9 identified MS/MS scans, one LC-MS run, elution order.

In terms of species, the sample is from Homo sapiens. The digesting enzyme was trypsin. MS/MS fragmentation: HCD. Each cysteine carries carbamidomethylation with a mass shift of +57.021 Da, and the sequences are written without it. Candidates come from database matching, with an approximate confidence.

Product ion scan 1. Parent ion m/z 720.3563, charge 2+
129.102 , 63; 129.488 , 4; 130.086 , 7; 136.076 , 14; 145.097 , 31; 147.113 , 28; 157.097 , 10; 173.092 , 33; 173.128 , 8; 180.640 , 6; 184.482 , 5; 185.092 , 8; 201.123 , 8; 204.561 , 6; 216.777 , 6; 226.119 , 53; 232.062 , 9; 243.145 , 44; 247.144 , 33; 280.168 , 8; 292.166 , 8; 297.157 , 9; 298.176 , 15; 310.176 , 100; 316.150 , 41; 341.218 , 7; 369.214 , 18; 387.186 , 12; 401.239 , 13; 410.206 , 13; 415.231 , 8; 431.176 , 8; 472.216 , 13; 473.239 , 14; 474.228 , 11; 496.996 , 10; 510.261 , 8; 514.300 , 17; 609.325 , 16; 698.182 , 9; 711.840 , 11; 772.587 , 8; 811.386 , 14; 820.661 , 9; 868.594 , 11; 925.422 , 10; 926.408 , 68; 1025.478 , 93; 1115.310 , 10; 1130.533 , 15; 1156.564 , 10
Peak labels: y1-H2O+ (129.10) | y1-NH3+ (130.09) | Y immonium (136.08) | a2+ (145.10) | y1+ (147.11) | b2+ (173.09) | internal NK (243.15) | y2-H2O+ (292.17) | y2+ (310.18) | internal SDL (316.15) | internal SDLA (387.19) | b4+ (415.23) | internal DSDL (431.18) | b5+ (514.30) | y5+ (609.33) | prec-NH3++ (711.84) | y7+ (811.39) | y8+ (926.41) | y9+ (1025.48) | b11+ (1130.53)
First choice: TANKVDSDLADYK
Assignment confidence: 0.99
Source protein: Phosphatidylinositol polyphosphate 5-phosphatase type IV (INPP5E, Q9NRR6) | Observed mass: 1438.698 Da

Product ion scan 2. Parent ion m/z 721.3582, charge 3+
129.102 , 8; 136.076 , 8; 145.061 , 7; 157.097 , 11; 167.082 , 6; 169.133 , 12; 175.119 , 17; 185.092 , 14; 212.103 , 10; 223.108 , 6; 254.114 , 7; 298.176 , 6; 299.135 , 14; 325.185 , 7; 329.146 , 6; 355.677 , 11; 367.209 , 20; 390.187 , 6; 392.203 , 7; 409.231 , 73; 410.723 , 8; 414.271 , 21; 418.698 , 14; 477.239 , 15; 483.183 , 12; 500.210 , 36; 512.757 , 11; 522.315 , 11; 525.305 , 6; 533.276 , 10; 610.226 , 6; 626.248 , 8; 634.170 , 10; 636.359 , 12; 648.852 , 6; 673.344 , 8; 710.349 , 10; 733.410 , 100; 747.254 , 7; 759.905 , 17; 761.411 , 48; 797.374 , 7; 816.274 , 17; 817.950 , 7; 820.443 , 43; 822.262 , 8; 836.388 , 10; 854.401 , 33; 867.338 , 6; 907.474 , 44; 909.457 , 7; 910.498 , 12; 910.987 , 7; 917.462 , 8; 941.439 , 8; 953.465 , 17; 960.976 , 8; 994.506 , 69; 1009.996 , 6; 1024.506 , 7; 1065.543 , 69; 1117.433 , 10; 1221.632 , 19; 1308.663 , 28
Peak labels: internal GV-CO (129.10) | b2+ (145.06) | internal GV (157.10) | internal SP-H2O (167.08) | y1+ (175.12) | internal SP (185.09) | internal NP (212.10) | internal PLS (298.18) | internal SPN (299.14) | internal NPL (325.19) | b4+ (329.15) | y6++ (367.21) | y3-NH3+ (392.20) | y3+ (409.23) | y7++ (410.72) | internal PSSGGN (500.21) | y4+ (522.32) | internal PLSGVA (525.31) | y10++ (533.28) | b8-H2O+ (626.25) | y5+ (636.36) | y21+++ (673.34) | y6+ (733.41) | y15++ (759.91) | y7+ (820.44) | b10-H2O+ (836.39) | b10+ (854.40) | y8+ (907.47) | y19++ (917.46) | b11+ (941.44) | y20++ (960.98) | y9+ (994.51) | y10+ (1065.54) | y12+ (1221.63) | y13+ (1308.66)
First choice: GSPSSGGNPLSGVASSSPNLPHR
Assignment confidence: 0.99
Source protein: Phosphatidylinositol polyphosphate 5-phosphatase type IV (INPP5E, Q9NRR6) | Observed mass: 2161.053 Da

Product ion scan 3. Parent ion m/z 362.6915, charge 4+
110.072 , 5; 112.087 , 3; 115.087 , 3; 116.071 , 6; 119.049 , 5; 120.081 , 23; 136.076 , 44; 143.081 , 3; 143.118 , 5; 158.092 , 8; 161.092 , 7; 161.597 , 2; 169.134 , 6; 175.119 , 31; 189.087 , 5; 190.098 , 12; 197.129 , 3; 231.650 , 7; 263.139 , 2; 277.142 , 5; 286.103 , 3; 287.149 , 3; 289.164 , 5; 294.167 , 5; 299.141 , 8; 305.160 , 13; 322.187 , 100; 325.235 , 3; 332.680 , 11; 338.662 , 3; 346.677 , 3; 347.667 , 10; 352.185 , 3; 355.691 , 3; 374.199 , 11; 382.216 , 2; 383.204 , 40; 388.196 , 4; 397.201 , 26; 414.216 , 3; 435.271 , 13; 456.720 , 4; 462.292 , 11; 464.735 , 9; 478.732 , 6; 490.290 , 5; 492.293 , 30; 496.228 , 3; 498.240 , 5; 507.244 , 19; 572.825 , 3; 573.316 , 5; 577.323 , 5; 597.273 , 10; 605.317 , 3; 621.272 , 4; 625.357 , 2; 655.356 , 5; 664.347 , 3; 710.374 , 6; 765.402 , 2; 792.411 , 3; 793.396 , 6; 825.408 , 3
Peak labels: H immonium (110.07) | R-NH3 immonium (112.09) | F immonium (120.08) | Y immonium (136.08) | y1-NH3+ (158.09) | a2+ (161.09) | y2++ (161.60) | internal PV-CO (169.13) | y1+ (175.12) | b2+ (189.09) | internal PV (197.13) | internal VY (263.14) | b3-H2O+ (286.10) | internal HR (294.17) | b5++ (299.14) | y2-NH3+ (305.16) | y2+ (322.19) | b6-H2O++ (338.66) | b6++ (347.67) | y9+++ (382.22) | b7-H2O++ (388.20) | b7++ (397.20) | y3+ (435.27) | b8++ (478.73) | internal HRPV (490.29) | y4+ (492.29) | internal SDHR (496.23) | b9-H2O++ (498.24) | b9++ (507.24) | y9++ (572.83) | b5+ (597.27) | y5+ (655.36) | a7+ (765.40) | b7+ (793.40)
First choice: TSDHRPVYGLFR
Assignment confidence: 0.99
Source protein: Phosphatidylinositol polyphosphate 5-phosphatase type IV (INPP5E, Q9NRR6) | Observed mass: 1446.737 Da

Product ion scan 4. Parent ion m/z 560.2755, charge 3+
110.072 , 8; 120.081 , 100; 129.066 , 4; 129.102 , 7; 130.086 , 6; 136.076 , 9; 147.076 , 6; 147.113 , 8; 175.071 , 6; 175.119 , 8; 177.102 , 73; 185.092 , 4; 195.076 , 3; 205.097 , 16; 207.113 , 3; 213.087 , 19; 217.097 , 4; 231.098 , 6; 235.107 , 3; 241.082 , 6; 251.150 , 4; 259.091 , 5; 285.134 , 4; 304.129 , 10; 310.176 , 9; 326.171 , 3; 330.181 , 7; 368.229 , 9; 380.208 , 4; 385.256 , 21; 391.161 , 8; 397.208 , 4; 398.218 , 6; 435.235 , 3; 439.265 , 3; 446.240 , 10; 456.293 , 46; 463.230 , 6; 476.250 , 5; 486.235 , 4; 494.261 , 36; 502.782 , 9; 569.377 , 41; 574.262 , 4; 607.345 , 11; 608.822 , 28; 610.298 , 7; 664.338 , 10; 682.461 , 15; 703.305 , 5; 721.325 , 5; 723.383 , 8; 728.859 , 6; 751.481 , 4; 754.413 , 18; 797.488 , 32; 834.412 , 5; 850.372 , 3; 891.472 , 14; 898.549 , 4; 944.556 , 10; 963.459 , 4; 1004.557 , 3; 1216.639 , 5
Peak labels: H immonium (110.07) | F immonium (120.08) | y1-H2O+ (129.10) | y1-NH3+ (130.09) | Y immonium (136.08) | y2-NH3++ (147.08) | y1+ (147.11) | a2+ (177.10) | internal PS (185.09) | b2+ (205.10) | internal PD (213.09) | internal Q[Deamidated]E-CO (231.10) | internal Q[Deamidated]E-H2O (241.08) | internal IH (251.15) | internal Q[Deamidated]E (259.09) | internal HF (285.13) | y2+ (310.18) | internal PDI (326.17) | y3+ (397.21) | internal IHF (398.22) | y7++ (446.24) | internal PDIH (463.23) | y4-H2O+ (476.25) | y4+ (494.26) | y8++ (502.78) | y5+ (607.35) | y10++ (608.82) | internal PDIHF (610.30) | y11-H2O++ (664.34) | internal PDIHFL (723.38) | y12-H2O++ (728.86) | y6+ (754.41) | y7+ (891.47) | y8+ (1004.56) | y10+ (1216.64)
First choice: GFQ[Deamidated]EPDIHFLPSYK
Assignment confidence: 0.98
Source protein: Phosphatidylinositol polyphosphate 5-phosphatase type IV (INPP5E, Q9NRR6) | Observed mass: 1677.805 Da

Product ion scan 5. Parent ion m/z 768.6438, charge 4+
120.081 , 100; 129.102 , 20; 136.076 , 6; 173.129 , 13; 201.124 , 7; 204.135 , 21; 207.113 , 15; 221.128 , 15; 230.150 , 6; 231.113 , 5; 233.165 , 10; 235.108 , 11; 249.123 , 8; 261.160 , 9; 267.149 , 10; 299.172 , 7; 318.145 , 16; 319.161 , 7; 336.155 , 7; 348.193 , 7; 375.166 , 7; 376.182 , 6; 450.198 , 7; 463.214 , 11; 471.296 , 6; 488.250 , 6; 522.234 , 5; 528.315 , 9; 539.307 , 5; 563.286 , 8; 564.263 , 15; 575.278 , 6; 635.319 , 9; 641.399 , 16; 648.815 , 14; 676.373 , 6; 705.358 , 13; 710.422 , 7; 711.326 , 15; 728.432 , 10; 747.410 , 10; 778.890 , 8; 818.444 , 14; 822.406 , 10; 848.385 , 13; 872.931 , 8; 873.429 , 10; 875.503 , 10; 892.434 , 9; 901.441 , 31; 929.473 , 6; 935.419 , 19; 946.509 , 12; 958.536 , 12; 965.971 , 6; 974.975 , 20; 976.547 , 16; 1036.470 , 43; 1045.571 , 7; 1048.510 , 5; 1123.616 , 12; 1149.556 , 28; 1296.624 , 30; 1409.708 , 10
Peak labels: F immonium (120.08) | y1-H2O+ (129.10) | internal IS-CO (173.13) | internal IS (201.12) | y2+ (204.14) | internal SF-CO (207.11) | internal FT-CO (221.13) | b2+ (230.15) | internal FT-H2O (231.11) | internal FL-CO (233.17) | internal SF (235.11) | internal FT (249.12) | internal FL (261.16) | internal GALG (299.17) | internal SFT-H2O (318.15) | y3+ (319.16) | internal SFT (336.16) | internal ISF (348.19) | y4+ (376.18) | y5+ (463.21) | b5+ (471.30) | b6+ (528.32) | y6+ (564.26) | y11++ (575.28) | b7+ (641.40) | y12++ (648.82) | y13++ (705.36) | b8-H2O+ (710.42) | y7+ (711.33) | b8+ (728.43) | y14++ (778.89) | y15++ (822.41) | y8+ (848.39) | y16++ (872.93) | y16++ isotope (873.43) | b9+ (875.50) | y17-H2O++ (892.43) | y17++ (901.44) | y9+ (935.42) | b10-H2O+ (958.54) | y18-H2O++ (965.97) | y18++ (974.98) | b10+ (976.55) | y10+ (1036.47) | y19++ (1048.51) | b11+ (1123.62) | y11+ (1149.56) | y12+ (1296.62) | y13+ (1409.71)
First choice: TKGALGISFTFFGTSFLFITSHFTSGDGK
Assignment confidence: 0.99
Source protein: Phosphatidylinositol polyphosphate 5-phosphatase type IV (INPP5E, Q9NRR6) | Observed mass: 3070.546 Da

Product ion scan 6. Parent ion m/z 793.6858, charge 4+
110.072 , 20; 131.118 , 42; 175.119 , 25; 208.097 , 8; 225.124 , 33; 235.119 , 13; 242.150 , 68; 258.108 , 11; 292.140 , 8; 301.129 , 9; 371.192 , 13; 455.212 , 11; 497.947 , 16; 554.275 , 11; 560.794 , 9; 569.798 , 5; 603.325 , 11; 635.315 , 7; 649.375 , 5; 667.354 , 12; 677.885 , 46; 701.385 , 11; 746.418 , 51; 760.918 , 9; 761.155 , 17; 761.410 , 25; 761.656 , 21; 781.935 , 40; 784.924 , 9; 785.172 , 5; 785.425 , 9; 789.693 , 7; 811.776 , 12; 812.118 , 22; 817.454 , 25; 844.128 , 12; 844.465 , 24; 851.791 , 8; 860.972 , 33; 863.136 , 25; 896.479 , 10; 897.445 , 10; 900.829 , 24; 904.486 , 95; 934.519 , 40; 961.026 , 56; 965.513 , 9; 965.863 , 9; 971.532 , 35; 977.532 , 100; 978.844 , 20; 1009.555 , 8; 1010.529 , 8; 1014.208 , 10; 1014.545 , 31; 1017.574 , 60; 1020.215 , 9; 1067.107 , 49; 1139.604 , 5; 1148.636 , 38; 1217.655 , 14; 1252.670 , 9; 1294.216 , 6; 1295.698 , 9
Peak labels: H immonium (110.07) | y1+ (175.12) | b2-NH3+ (225.12) | internal PH (235.12) | b2+ (242.15) | internal QE (258.11) | internal GPH (292.14) | internal HY (301.13) | b3+ (371.19) | b4-NH3+ (455.21) | y12+++ (497.95) | b10-H2O++ (560.79) | b10++ (569.80) | y16+++ (603.33) | y10++ (649.38) | y11++ (677.89) | y12++ (746.42) | b14-H2O++ (760.92) | b14-NH3++ (761.41) | y13++ (781.94) | y21+++ (811.78) | y21+++ isotope (812.12) | y14++ (817.45) | y22+++ (844.13) | y22+++ isotope (844.47) | y15++ (860.97) | y23+++ (863.14) | y24+++ (900.83) | y16++ (904.49) | y25+++ (934.52) | y17++ (961.03) | y26+++ (977.53) | y18++ (1017.57) | y27+++ (1020.22) | y19++ (1067.11) | y20++ (1148.64) | y23++ (1294.22)
First choice: LQETLGPHYVLLSSAAHGVLYMSLFIRR
Assignment confidence: 0.99
Source protein: Phosphatidylinositol polyphosphate 5-phosphatase type IV (INPP5E, Q9NRR6) | Observed mass: 3170.714 Da

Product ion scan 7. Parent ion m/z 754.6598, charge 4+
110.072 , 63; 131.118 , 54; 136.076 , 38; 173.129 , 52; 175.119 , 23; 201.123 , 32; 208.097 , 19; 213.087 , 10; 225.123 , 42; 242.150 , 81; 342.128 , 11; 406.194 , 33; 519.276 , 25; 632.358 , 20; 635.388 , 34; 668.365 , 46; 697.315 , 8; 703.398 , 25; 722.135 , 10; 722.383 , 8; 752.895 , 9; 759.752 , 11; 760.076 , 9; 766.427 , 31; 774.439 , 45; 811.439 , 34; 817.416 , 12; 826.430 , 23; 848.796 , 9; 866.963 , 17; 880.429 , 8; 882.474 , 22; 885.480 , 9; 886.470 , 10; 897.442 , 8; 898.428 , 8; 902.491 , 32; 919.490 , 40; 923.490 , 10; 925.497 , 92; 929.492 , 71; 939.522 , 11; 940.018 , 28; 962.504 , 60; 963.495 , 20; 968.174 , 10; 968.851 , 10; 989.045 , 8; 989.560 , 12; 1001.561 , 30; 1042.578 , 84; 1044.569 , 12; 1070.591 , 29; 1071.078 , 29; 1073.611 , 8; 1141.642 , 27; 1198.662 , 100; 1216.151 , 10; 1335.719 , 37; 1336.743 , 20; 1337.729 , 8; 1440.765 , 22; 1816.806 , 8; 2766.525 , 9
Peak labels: H immonium (110.07) | Y immonium (136.08) | internal LS-CO (173.13) | y1+ (175.12) | internal LS (201.12) | b2-NH3+ (225.12) | b2+ (242.15) | y5+ (635.39) | y11++ (668.37) | b7-NH3+ (722.38) | y20+++ (759.75) | y6+ (766.43) | y15-H2O++ (817.42) | y15++ (826.43) | y23+++ (848.80) | y24+++ (882.47) | y25+++ (925.50) | y7+ (929.49) | y17++ (939.52) | y26+++ (968.17) | y18++ (989.05) | y8+ (1042.58) | y19++ (1070.59) | y9+ (1141.64) | y10+ (1198.66) | y22++ (1216.15) | y11+ (1335.72)
First choice: LQETLGPHYVLLSSAAHGVLYMSLFIR
Assignment confidence: 0.99
Source protein: Phosphatidylinositol polyphosphate 5-phosphatase type IV (INPP5E, Q9NRR6) | Observed mass: 3014.610 Da

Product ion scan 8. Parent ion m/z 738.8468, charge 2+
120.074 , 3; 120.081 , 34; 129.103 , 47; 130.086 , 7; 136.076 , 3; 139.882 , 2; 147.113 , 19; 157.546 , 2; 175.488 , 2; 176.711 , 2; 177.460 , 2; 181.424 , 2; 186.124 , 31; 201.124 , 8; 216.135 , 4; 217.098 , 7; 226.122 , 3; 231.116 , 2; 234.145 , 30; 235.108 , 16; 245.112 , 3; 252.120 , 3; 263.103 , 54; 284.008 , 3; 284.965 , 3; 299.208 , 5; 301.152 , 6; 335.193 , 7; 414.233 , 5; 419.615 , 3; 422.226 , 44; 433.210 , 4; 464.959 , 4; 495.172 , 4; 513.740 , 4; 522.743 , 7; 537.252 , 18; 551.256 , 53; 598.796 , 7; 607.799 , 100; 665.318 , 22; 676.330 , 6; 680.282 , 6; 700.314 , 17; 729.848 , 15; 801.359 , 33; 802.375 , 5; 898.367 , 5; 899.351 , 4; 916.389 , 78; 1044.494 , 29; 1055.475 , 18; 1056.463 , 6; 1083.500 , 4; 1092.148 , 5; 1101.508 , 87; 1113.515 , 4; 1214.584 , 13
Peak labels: F immonium (120.08) | y1-H2O+ (129.10) | y1-NH3+ (130.09) | Y immonium (136.08) | y1+ (147.11) | internal GK (186.12) | y2-H2O+ (216.14) | y2+ (234.15) | a2+ (235.11) | b2+ (263.10) | internal IGK (299.21) | internal GKD (301.15) | y3+ (335.19) | internal DIGK (414.23) | y4+ (422.23) | b4+ (433.21) | internal DTYD (495.17) | y9-H2O++ (513.74) | y9++ (522.74) | y5+ (537.25) | y10++ (551.26) | y11-H2O++ (598.80) | y11++ (607.80) | y12++ (665.32) | b6+ (676.33) | y6+ (700.31) | prec-H2O++ (729.85) | y7+ (801.36) | y8+ (916.39) | y9+ (1044.49) | b9+ (1055.48) | y10-H2O+ (1083.50) | y10+ (1101.51) | y11+ (1214.58)
First choice: FDIGKDTYDSTSK
Assignment confidence: 0.99
Source protein: Phosphatidylinositol polyphosphate 5-phosphatase type IV (INPP5E, Q9NRR6) | Observed mass: 1475.679 Da

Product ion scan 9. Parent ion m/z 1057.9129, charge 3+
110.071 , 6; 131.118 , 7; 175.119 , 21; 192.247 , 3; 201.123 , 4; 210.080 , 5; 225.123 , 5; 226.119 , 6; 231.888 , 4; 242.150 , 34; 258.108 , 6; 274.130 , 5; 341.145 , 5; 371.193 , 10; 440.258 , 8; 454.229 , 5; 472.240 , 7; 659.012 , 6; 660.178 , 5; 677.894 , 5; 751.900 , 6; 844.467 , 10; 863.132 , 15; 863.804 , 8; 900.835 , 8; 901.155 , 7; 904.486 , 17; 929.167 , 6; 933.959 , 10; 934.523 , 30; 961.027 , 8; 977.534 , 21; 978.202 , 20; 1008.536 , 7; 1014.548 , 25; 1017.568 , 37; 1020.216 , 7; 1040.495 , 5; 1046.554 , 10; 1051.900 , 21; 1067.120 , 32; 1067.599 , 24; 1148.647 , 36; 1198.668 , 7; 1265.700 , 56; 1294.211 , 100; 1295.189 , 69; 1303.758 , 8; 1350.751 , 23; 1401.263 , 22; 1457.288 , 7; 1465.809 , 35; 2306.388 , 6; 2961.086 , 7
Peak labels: H immonium (110.07) | y1+ (175.12) | internal LS (201.12) | b2-NH3+ (225.12) | b2+ (242.15) | internal QE (258.11) | b3+ (371.19) | b4-H2O+ (454.23) | b4+ (472.24) | y11++ (677.89) | y16++ (904.49) | y17++ (961.03) | y26+++ (977.53) | y18++ (1017.57) | y27+++ (1020.22) | prec-H2O+++ (1051.90) | y19++ (1067.12) | y8-H2O+ (1067.60) | y20++ (1148.65) | y9+ (1198.67) | y22++ (1265.70) | y23++ (1294.21) | y24++ (1350.75) | y25++ (1401.26) | y26-NH3++ (1457.29) | y26++ (1465.81)
First choice: LQETLGPHYVLLSSAAHGVLYMSLFIRR
Assignment confidence: 0.90
Source protein: Phosphatidylinositol polyphosphate 5-phosphatase type IV (INPP5E, Q9NRR6) | Observed mass: 3170.717 Da